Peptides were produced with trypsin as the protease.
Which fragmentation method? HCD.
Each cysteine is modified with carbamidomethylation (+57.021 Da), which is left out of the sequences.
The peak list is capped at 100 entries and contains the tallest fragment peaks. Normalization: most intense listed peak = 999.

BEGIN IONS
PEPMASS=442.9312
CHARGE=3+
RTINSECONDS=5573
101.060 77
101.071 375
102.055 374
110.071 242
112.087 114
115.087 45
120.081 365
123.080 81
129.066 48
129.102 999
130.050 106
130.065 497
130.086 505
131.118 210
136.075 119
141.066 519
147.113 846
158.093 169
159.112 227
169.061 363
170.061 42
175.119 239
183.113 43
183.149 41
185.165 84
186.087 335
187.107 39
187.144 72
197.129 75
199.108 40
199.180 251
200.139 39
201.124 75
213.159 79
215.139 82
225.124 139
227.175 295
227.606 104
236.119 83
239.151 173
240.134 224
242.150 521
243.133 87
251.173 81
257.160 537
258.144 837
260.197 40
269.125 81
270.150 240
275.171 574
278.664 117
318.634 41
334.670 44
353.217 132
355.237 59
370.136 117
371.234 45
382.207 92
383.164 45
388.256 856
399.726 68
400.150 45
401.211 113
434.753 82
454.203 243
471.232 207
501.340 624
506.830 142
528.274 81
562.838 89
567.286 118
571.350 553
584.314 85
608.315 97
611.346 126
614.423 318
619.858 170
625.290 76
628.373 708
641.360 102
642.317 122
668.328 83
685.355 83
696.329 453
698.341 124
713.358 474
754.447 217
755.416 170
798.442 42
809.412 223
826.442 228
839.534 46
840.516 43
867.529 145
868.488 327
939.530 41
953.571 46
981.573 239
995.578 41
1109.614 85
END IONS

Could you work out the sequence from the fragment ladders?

A precursor at m/z 442.9312 with charge 3+ means a neutral mass of 1325.772 Da.

y series from the C-terminal end, starting value H2O + H+ (19.018):
y1 147.113: +128.095 = K
y2 275.171: +128.058 = Q
y3 388.256: +113.085 = L/I
y4 501.340: +113.084 = L/I
y5 614.423: +113.083 = L/I
Between the last y ion and the whole peptide (MH+): 712.36 = an unassigned stretch

b series, reading in from the N-terminus, initial value a proton (1.007):
b2 186.087: +185.080 = a gap (could be A + N, or G + Q, in either order)
b4 471.232: +285.145 = a gap (could be E + R, or V + W, in either order)
b5 584.314: +113.082 = L/I
b6 713.358: +129.044 = E
b7 826.442: +113.084 = L/I
b8 939.530: +113.088 = L/I
Last b ion to MH+ minus water: 369.24 = an unassigned stretch

Sequence with mass gaps: [185.080 Da][285.145 Da]LELLLQK. Any L could be I.

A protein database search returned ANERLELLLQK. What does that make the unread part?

AN accounts for the 185.080 gap (calc. 185.080).
ER accounts for the 285.145 gap (calc. 285.144).
Total: 1325.767 Da calculated, 1325.772 Da from the precursor.

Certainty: 99%
Peaks accounted for: 101.071 is Imm-Q, 102.055 is Imm-E, 112.087 is Imm-R-NH3, 129.102 is y1-H2O+, 130.086 is y1-NH3+, 147.113 is y1+, 158.093 is a2+, 169.061 is b2-NH3+, 186.087 is b2+, 199.180 is LL-CO internal, 215.139 is LE-CO internal, 225.124 is LE-H2O internal, 227.175 is LL internal, 227.606 is b4-NH3++, 236.119 is b4++, 242.150 is LQ internal, 243.133 is LE internal, 251.173 is y4++, 257.160 is y2-H2O+, 258.144 is y2-NH3+, 275.171 is y2+, 355.237 is LLQ internal, 388.256 is y3+, 454.203 is b4-NH3+, 471.232 is b4+, 501.340 is y4+, 506.830 is y8++, 528.274 is ERLE internal, 562.838 is y9-NH3++, 567.286 is b5-NH3+, 571.350 is y9++, 584.314 is b5+, 614.423 is y5+, 619.858 is y10-NH3++, 628.373 is y10++, 696.329 is b6-NH3+, 713.358 is b6+, 798.442 is a7+, 809.412 is b7-NH3+, 826.442 is b7+, 939.530 is b8+